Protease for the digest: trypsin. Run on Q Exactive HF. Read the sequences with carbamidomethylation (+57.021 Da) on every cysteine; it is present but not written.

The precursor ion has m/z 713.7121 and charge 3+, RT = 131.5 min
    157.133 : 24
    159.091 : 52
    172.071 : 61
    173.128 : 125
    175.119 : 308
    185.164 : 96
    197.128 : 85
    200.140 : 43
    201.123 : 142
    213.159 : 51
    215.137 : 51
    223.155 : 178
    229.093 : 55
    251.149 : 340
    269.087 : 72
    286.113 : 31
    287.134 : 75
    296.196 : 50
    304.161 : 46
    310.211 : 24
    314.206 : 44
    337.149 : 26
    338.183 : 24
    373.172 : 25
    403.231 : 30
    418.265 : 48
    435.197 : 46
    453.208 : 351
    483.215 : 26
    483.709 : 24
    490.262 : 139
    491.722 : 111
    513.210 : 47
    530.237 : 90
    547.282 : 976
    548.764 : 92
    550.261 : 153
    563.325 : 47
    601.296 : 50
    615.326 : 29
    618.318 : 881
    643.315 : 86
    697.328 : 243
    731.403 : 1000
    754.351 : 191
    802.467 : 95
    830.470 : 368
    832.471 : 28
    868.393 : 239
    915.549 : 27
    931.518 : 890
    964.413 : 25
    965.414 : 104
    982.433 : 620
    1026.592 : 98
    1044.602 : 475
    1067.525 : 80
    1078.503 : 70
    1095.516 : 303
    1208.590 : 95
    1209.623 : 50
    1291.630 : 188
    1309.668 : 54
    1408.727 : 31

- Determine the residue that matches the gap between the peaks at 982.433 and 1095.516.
  The gap equals 113.083 and corresponds to leucine or isoleucine (L/I), which has a residue mass of 113.084.

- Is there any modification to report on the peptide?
  No, there is none to report.

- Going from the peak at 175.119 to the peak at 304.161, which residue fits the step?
  The gap equals 129.042 and corresponds to glutamate (E), which has a residue mass of 129.043.

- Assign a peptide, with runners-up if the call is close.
  HLSDPFGNNLLTVIAGSVER, 99%

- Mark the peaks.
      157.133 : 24 [none]
    159.091 : 52 [none]
    172.071 : 61 [internal-GN]
    173.128 : 125 [internal-LS-CO]
    175.119 : 308 [y1]
    185.164 : 96 [internal-VI-CO]
    197.128 : 85 [internal-LT-H2O]
    200.140 : 43 [none]
    201.123 : 142 [internal-LS]
    213.159 : 51 [internal-VI]
    215.137 : 51 [internal-LT]
    223.155 : 178 [a2]
    229.093 : 55 [internal-NN]
    251.149 : 340 [b2]
    269.087 : 72 [none]
    286.113 : 31 [internal-GNN]
    287.134 : 75 [y2-NH3]
    296.196 : 50 [internal-LTV-H2O]
    304.161 : 46 [y2]
    310.211 : 24 [none]
    314.206 : 44 [internal-LTV]
    337.149 : 26 [none]
    338.183 : 24 [b3]
    373.172 : 25 [internal-GSVE]
    403.231 : 30 [y3]
    418.265 : 48 [none]
    435.197 : 46 [b4-H2O]
    453.208 : 351 [b4]
    483.215 : 26 [none]
    483.709 : 24 [none]
    490.262 : 139 [y4]
    491.722 : 111 [b9 2+]
    513.210 : 47 [none]
    530.237 : 90 [internal-PFGNN]
    547.282 : 976 [y5]
    548.764 : 92 [none]
    550.261 : 153 [b5]
    563.325 : 47 [none]
    601.296 : 50 [y6-NH3]
    615.326 : 29 [none]
    618.318 : 881 [y6]
    643.315 : 86 [internal-PFGNNL]
    697.328 : 243 [b6]
    731.403 : 1000 [y7]
    754.351 : 191 [b7]
    802.467 : 95 [none]
    830.470 : 368 [y8]
    832.471 : 28 [none]
    868.393 : 239 [b8]
    915.549 : 27 [none]
    931.518 : 890 [y9]
    964.413 : 25 [none]
    965.414 : 104 [b9-NH3]
    982.433 : 620 [b9]
    1026.592 : 98 [y10-H2O]
    1044.602 : 475 [y10]
    1067.525 : 80 [a10]
    1078.503 : 70 [none]
    1095.516 : 303 [b10]
    1208.590 : 95 [none]
    1209.623 : 50 [none]
    1291.630 : 188 [b12-H2O]
    1309.668 : 54 [none]
    1408.727 : 31 [b13]

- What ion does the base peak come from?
  That peak, m/z 731.403, is y7: the last 7 residues (IAGSVER), charge 1+.